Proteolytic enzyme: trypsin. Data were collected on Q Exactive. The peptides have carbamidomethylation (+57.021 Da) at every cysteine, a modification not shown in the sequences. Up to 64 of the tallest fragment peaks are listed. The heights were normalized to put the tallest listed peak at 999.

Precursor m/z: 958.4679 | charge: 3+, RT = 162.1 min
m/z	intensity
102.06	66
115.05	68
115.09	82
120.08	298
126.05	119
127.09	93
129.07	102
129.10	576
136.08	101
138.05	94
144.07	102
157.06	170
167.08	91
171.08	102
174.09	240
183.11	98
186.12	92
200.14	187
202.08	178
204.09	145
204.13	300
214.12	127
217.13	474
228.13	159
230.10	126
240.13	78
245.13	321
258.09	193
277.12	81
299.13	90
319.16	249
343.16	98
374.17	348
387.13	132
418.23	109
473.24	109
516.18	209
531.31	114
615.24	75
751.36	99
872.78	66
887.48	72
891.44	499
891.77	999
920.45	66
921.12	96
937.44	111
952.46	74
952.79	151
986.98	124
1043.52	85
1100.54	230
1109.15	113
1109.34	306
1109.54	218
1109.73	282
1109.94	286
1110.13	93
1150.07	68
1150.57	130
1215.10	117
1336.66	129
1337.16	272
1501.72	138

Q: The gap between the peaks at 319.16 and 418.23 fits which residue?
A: Peak-to-peak difference 99.07; matches valine (V), residue mass 99.07.

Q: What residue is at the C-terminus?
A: Lysine, written K.

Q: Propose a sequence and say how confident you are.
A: NSPFEVNIVDEKPCEEVENILVDGK
P(correct): 99%

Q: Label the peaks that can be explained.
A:
102.06 imm. E
120.08 imm. F
129.10 y1-H2O
174.09 a2
186.12 y2-H2O
202.08 b2
204.13 y2
299.13 b3
319.16 y3
343.16 int(EVN)
374.17 int(PFE)
387.13 int(PCE)
418.23 y4
473.24 int(PFEV)
516.18 int(PCEE)
531.31 y5
615.24 int(PCEEV)
751.36 y13 2+
887.48 y8
891.44 y23 3+
891.77 y23 3+ M+1
920.45 y24 3+
937.44 y16 2+
952.46 prec-H2O 3+
952.79 prec-NH3 3+
986.98 y17 2+
1043.52 y18 2+
1100.54 y19 2+
1150.07 y20 2+
1150.57 y20 2+ M+1
1336.66 y23 2+
1337.16 y23 2+ M+1
1501.72 y13